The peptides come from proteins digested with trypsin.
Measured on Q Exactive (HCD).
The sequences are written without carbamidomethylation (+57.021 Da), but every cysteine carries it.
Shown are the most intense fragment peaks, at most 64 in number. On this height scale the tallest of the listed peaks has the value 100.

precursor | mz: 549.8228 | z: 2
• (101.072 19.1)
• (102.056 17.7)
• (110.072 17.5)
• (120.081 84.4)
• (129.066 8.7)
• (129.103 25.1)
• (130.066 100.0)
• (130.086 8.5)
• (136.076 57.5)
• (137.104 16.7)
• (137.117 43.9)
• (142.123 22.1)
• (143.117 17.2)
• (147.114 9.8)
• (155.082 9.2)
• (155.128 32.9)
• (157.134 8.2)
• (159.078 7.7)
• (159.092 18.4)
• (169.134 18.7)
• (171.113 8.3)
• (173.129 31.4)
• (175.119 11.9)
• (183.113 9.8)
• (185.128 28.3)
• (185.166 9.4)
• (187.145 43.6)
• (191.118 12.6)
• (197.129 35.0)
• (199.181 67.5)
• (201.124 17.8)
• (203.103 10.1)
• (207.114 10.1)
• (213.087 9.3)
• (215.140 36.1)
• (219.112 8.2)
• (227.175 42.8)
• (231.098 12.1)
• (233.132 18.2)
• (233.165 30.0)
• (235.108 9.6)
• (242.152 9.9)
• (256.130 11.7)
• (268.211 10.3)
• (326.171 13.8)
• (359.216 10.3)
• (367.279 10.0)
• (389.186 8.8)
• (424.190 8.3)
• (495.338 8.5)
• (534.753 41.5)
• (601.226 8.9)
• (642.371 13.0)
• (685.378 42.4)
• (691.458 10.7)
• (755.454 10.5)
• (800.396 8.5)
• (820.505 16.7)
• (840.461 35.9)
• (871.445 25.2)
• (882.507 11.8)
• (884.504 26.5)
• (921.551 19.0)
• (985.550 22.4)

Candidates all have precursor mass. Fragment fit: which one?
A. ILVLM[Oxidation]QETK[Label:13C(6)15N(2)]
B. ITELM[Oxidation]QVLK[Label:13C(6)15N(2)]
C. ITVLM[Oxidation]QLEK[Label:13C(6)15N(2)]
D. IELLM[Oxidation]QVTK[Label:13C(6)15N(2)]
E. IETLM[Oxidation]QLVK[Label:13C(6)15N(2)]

ITELM[Oxidation]QVLK[Label:13C(6)15N(2)], option B.

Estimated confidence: confident
Peaks accounted for: {"imm Q": 101.072, "imm E": 102.056, "y1-18": 137.117, "y1": 155.128, "a2": 187.145, "b2-18": 197.129, "b2": 215.140, "y2": 268.211, "b3-18": 326.171, "y3": 367.279, "y4": 495.338, "y5": 642.371, "y6-64": 691.458, "y6": 755.454, "y7-64": 820.505, "y7": 884.504, "y8-64": 921.551, "y8": 985.550}